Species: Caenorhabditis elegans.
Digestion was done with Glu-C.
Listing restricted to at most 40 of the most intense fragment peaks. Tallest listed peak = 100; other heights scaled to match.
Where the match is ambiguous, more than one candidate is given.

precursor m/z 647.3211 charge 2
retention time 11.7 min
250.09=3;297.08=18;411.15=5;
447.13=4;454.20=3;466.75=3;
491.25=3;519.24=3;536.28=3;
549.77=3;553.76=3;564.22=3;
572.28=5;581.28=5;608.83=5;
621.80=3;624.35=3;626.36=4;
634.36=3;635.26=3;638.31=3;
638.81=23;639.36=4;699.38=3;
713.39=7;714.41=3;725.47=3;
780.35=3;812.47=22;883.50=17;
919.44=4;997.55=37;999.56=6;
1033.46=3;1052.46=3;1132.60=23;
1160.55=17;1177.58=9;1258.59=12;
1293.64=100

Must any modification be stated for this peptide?
No, none to report.

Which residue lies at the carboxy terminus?
D, aspartate.

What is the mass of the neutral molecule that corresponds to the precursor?
By the relation M = (m/z − 1.00728) × 2, M is 1292.628 Da.

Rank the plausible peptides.
1. IKSAGGQAVANYD (confident)

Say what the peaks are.
y3 at 411.15, y5-NH3 at 564.22, b12-NH3(2+) at 572.28, b7-H2O at 624.35, y6-NH3 at 635.26, p-H2O(2+) at 638.31, p-NH3(2+) at 638.81, b8 at 713.39, y7 at 780.35, b9 at 812.47, b10 at 883.50, b11 at 997.55, y11 at 1052.46, p at 1293.64

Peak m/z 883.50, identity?
The peak at m/z 883.50 comes from b10, that is, the first 10 residues (IKSAGGQAVA), charge 1+.

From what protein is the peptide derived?
SCP2 domain-containing protein (dhs-28, Q21481), residues 60 to 72.

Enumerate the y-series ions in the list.
y3, y7 and y11.